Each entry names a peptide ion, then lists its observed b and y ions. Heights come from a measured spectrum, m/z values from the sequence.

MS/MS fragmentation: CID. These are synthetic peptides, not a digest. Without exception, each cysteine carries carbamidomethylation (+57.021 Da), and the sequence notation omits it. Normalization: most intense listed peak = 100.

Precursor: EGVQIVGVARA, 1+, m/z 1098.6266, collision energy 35
(414.198 2.0) b4
(473.283 3.0) y5
(527.282 3.0) b5
(572.352 3.0) y6
(626.351 4.0) b6
(683.372 3.0) b7
(685.436 3.0) y7
(782.441 5.0) b8
(813.494 4.0) y8
(853.478 3.0) b9
(912.562 3.0) y9
(969.584 100.0) y10
(1009.579 41.0) b10

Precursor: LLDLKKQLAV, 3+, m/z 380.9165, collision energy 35
(118.086 1.0) y1
(227.175 12.0) b2
(342.202 17.0) b3
(343.732 3.0) y6++
(400.274 45.0) y7++
(457.787 100.0) y8++
(512.332 10.0) b9++
(514.329 54.0) y9++

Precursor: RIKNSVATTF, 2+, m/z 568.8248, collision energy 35
(166.086 3.8) y1
(267.134 42.3) y2
(270.192 9.6) b2
(349.719 9.6) b6++
(368.182 21.2) y3
(385.238 3.8) b7++
(398.287 19.2) b3
(434.232 5.8) y8++
(435.761 30.8) b8++
(439.219 9.6) y4
(486.285 88.5) b9++
(490.774 32.7) y9++
(512.330 26.9) b4
(538.287 44.2) y5
(599.362 9.6) b5
(698.431 78.9) b6
(769.468 100.0) b7
(867.457 3.8) y8
(870.516 42.3) b8
(971.563 3.8) b9
(980.541 3.8) y9

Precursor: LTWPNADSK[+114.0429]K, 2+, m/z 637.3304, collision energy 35
(215.139 1.0) b2
(401.218 2.0) b3
(437.225 9.0) y7++
(476.283 5.0) y3
(530.265 100.0) y8++
(580.788 11.0) y9++
(591.310 5.0) y4
(612.314 5.0) b5
(662.347 2.0) y5
(683.351 1.0) b6
(776.390 3.0) y6
(798.378 3.0) b7
(873.442 79.0) y7
(1059.522 7.0) y8
(1127.548 1.0) b9

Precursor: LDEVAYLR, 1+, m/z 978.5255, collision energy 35
(451.266 1.0) y3
(522.303 1.0) y4
(621.372 22.0) y5
(691.330 2.0) b6
(750.414 100.0) y6
(804.414 1.0) b7
(865.441 2.0) y7

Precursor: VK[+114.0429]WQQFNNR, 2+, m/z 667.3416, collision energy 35
(289.162 3.0) y2
(342.214 17.0) b2
(403.205 12.0) y3
(403.699 1.0) y6++
(528.293 17.0) b3
(550.273 23.0) y4
(617.807 23.0) y8++
(656.351 6.0) b4
(678.332 21.0) y5
(784.410 8.0) b5
(806.390 27.0) y6
(931.478 8.0) b6
(992.470 100.0) y7
(1045.521 3.0) b7
(1159.564 2.0) b8

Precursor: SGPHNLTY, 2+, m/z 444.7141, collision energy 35
(182.081 61.0) y1
(283.129 21.0) y2
(354.177 28.0) b7++
(372.687 2.0) y6++
(379.172 4.0) b4
(396.213 2.0) y3
(401.198 1.0) y7++
(493.215 4.0) b5
(510.256 2.0) y4
(606.299 23.0) b6
(707.347 100.0) b7
(744.367 1.0) y6

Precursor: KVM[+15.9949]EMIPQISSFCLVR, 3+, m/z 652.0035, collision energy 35
(274.187 14.7) y2
(318.148 2.1) b5++
(347.689 2.1) y5++
(374.690 2.1) b6++
(387.271 6.3) y3
(391.205 3.2) y6++
(423.217 4.2) b7++
(434.721 17.9) y7++
(487.246 34.7) b8++
(491.263 23.2) y8++
(543.788 100.0) b9++
(547.302 31.6) y4
(555.292 4.2) y9++
(587.304 67.4) b10++
(603.819 98.9) y10++
(630.820 20.0) b11++
(635.289 16.8) b5
(660.361 4.2) y11++
(694.370 45.3) y5
(704.354 13.7) b12++
(748.373 71.6) b6
(781.403 45.3) y6
(784.370 13.7) b13++
(790.402 2.1) y13++
(840.912 44.2) b14++
(845.426 2.1) b7
(868.435 84.2) y7
(890.446 55.8) b15++
(913.454 1.1) y15++
(973.485 27.4) b8
(981.519 21.1) y8
(1086.569 12.6) b9
(1109.577 3.2) y9
(1173.601 2.1) b10
(1260.633 2.1) b11

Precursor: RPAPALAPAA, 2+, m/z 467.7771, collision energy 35
(254.161 2.0) b2
(258.145 87.0) y3
(329.182 11.0) y4
(339.208 4.0) b7++
(387.735 19.0) b8++
(422.251 3.0) b4
(423.253 34.0) b9++
(493.288 1.0) b5
(606.372 12.0) b6
(677.409 100.0) b7
(681.393 2.0) y8
(845.499 1.0) b9

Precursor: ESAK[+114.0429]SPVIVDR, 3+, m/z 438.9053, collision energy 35
(175.119 5.0) y1
(195.111 2.0) y3++
(217.082 1.0) b2
(251.653 47.0) y4++
(265.632 1.0) b4++
(288.119 2.0) b3
(290.146 13.0) y2
(301.187 2.0) y5++
(309.148 1.0) b5++
(349.713 53.0) y6++
(357.674 3.0) b6++
(389.214 72.0) y3
(393.229 28.0) y7++
(407.209 16.0) b7++
(463.751 5.0) b8++
(502.298 100.0) y4
(513.285 9.0) b9++
(514.298 12.0) y8++
(530.257 4.0) b4
(549.817 8.0) y9++
(570.798 5.0) b10++
(593.333 9.0) y10++
(601.367 35.0) y5
(617.289 47.0) b5
(698.420 6.0) y6
(813.410 2.0) b7